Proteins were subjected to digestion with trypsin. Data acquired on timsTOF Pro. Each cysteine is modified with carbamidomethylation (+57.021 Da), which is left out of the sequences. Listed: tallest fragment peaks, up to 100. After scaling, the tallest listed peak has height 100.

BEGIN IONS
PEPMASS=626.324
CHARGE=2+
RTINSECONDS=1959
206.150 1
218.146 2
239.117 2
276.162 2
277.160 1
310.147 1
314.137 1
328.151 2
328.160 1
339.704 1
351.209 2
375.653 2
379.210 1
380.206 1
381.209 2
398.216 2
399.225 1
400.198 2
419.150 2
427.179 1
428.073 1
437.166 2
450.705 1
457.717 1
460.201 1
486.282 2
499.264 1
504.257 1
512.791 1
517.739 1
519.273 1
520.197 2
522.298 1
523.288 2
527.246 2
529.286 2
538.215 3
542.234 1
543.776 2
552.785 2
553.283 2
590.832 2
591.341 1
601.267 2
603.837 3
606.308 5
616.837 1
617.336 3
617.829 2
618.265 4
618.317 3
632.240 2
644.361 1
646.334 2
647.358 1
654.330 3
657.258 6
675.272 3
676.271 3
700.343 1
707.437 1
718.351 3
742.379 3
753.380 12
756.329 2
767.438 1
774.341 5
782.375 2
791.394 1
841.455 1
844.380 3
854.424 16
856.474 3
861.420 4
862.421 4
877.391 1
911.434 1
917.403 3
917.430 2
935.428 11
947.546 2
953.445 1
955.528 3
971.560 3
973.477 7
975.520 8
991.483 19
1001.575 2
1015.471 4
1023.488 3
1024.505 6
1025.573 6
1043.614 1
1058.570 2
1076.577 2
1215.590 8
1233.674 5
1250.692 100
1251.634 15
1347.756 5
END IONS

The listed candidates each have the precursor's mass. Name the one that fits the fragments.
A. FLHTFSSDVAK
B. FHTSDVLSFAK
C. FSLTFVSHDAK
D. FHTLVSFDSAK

A
The matched b and y ions number 11 for A, 2 for B, 2 for C and 4 for D.

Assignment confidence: secure, 99%
Assigned peaks: y2 +AK (218.146); y5 +SDV (519.273); y6 +S (606.308); y7 +F (753.380); y8 +T (854.424); y9 +H (991.483); y10++ +L (552.785); b3 +FLH (398.216); b4 +T (499.264); b5 +F (646.334); b8 +SSD (935.428); y9-H2O (973.477); y10-H2O++ (543.776); b3-H2O (380.206); b8-H2O (917.403); precursor (1251.634); int FSSD (437.166); y10++ isotope (553.283)